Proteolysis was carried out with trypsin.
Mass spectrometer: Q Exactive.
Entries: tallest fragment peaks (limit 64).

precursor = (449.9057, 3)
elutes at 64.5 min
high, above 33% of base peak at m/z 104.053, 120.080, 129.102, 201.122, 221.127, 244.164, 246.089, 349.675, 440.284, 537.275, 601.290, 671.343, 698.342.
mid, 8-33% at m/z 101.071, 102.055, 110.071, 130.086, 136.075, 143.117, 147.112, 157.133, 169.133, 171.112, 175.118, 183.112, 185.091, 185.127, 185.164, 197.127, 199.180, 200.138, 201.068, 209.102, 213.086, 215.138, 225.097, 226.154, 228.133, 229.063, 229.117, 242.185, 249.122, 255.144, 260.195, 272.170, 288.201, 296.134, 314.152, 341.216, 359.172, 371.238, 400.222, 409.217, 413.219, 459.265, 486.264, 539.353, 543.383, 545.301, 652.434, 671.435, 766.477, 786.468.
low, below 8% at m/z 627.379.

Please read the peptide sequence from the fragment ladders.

The precursor sits at m/z 449.9057 with charge 3+, so the neutral mass is 1346.695 Da.

Reading the y ions from the C-terminus, with water plus a proton (19.018) as the start:
y1 175.118: +156.100 = R
y2 272.170: +97.052 = P
y3 371.238: +99.068 = V
y4 486.264: +115.026 = D
y5 601.290: +115.026 = D
y6 698.342: +97.052 = P
Interval from the last y ion to the full peptide (MH+): 649.36 = unidentified residues

b ions, from the N-terminus, starting at a proton (1.007):
b2 225.097: +224.090 = a gap consistent with H + S
b3 296.134: +71.037 = A
b4 409.217: +113.083 = L/I
b ion 537.275: +128.058 = a gap consistent with Q, or A + G

Between the cleavages of b 537.275 and y 698.342, by the precursor mass: 113.09 = L/I

These steps get as far as (224.090 Da)AL(128.058 Da)LPDDVPR, leaving the gaps open. Read L as L or I.

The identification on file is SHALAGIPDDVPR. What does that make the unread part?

The gap of 224.090 is SH, calculated 224.091.
The gap of 128.058 is AG, calculated 128.059.
Whole peptide: calculated 1346.694 Da, measured 1346.695.

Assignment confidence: 0.99
Marked peaks: imm(H) at 110.071, y1 at 175.118, b2 at 225.097, y2-NH3 at 255.144, y2 at 272.170, b3 at 296.134, y6^2 at 349.675, y3 at 371.238, b4 at 409.217, y4 at 486.264, b6 at 537.275, y5 at 601.290, y6 at 698.342